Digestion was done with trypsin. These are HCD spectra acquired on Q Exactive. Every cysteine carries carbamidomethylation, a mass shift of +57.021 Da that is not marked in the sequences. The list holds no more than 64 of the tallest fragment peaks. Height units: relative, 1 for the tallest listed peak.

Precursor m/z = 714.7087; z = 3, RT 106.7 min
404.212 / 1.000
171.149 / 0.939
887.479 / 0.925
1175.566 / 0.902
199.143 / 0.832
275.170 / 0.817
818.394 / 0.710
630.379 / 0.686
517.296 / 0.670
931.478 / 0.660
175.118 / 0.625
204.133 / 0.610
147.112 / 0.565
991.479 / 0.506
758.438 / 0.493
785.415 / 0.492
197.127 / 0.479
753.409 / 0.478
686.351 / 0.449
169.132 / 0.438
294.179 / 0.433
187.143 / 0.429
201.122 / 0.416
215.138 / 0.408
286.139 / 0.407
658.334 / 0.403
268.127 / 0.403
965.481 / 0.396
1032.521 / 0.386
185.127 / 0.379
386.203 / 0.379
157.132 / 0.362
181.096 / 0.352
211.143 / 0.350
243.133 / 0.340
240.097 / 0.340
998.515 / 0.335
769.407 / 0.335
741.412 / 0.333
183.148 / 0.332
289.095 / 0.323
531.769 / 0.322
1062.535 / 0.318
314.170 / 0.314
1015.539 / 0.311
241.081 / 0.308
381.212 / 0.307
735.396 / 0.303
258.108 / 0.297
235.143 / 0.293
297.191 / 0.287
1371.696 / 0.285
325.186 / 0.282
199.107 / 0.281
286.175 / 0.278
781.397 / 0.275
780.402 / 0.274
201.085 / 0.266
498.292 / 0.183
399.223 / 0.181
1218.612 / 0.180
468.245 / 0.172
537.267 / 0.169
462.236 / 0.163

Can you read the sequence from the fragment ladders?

For the precursor at m/z 714.7087 in charge state 3+, the neutral mass is 2141.104 Da.

y ions read from the C-terminal end; the starting point is water plus a proton (19.018):
y1 147.112: +128.094 = K
y2 204.133: +57.021 = G
y3 275.170: +71.037 = A
y4 404.212: +129.042 = E
y5 517.296: +113.084 = L/I
y6 630.379: +113.083 = L/I
y7 758.438: +128.059 = Q
y8 887.479: +129.041 = E
y9 1015.539: +128.060 = Q
y10 1175.566: +160.027 = C(+57.02)
y12 1371.696: +196.130 = a gap that may be P + V (this step gives no order)
From the end of the y ladder to the whole peptide (MH+): 770.42 = a stretch of undetermined residues

Start at 1.007 (a proton) and follow the b series from the N-terminus:
b2 199.143: +198.136 = possibly V + V
b3 286.175: +87.032 = S

Joining the ladders at b 286.175 and y 1371.696: 485.25 = a stretch of undetermined residues

So far the sequence reads [gap 198.136]S[gap 485.25][gap 196.130]CQEQLLEAGK, with masses in place of the unread parts. L is written for L/I.

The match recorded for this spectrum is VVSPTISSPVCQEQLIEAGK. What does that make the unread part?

The gap of 198.136 is VV, calculated 198.137.
The gap of 485.25 is PTISS, calculated 485.249.
The gap of 196.130 is PV, calculated 196.121.
Calculated mass 2141.104 Da; observed 2141.104 Da.

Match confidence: very high
Peak identities:
- 404.212: y4
- 171.149: a2
- 887.479: y8
- 1175.566: y10
- 199.143: b2
- 275.170: y3
- 630.379: y6
- 517.296: y5
- 204.133: y2
- 147.112: y1
- 758.438: y7
- 197.127: PV internal
- 753.409: b8-18
- 686.351: y12(2+)
- 169.132: PV-28 internal
- 187.143: TI-28 internal
- 201.122: IS internal
- 215.138: TI internal
- 286.139: SPT internal
- 268.127: SPT-18 internal
- 386.203: y4-18
- 181.096: PT-18 internal
- 243.133: IE internal
- 240.097: QE-18 internal
- 998.515: y9-17
- 741.412: y7-17
- 289.095: CQ internal
- 314.170: IEA internal
- 1015.539: y9
- 258.108: QE internal
- 1371.696: y12
- 199.107: PT internal
- 286.175: b3
- 201.085: EA internal
- 399.223: SPTI internal